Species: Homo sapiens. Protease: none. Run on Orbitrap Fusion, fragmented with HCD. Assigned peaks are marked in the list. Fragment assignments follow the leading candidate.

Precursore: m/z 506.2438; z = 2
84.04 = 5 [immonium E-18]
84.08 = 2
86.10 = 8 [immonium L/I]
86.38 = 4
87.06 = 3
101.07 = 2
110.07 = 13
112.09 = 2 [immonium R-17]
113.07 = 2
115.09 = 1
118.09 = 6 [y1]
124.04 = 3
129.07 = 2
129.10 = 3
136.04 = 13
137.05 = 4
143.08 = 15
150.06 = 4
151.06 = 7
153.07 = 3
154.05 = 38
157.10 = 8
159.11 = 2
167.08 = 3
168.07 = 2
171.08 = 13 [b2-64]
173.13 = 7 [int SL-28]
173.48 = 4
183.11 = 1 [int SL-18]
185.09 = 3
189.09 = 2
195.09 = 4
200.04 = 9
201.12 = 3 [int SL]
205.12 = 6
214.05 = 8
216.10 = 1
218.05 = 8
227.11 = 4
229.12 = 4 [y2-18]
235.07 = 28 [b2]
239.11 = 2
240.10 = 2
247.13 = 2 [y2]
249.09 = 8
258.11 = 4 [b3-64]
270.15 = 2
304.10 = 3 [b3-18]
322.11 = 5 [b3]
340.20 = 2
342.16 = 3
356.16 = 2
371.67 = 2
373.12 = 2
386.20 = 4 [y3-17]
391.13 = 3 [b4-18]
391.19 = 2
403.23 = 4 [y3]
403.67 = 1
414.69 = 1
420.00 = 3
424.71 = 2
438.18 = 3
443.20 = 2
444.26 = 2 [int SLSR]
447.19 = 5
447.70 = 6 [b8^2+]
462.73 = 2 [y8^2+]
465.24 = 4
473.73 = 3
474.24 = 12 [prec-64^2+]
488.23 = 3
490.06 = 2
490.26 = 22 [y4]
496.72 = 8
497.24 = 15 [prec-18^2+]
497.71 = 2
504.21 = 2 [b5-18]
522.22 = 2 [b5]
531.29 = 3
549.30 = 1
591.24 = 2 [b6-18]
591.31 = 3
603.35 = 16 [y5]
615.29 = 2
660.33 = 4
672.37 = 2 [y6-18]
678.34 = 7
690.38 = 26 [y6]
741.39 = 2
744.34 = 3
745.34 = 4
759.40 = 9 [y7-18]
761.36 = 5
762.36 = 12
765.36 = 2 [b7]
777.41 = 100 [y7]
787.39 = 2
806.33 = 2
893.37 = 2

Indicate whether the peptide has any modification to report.
Affirmative: oxidation on M2.

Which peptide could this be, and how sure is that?
SM(+15.99)SSLSREV [confident]

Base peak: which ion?
The ion y7 accounts for m/z 777.41: the last 7 residues (SSLSREV), charge 1+.

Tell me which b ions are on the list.
b2, b3, b5, b7 and b8.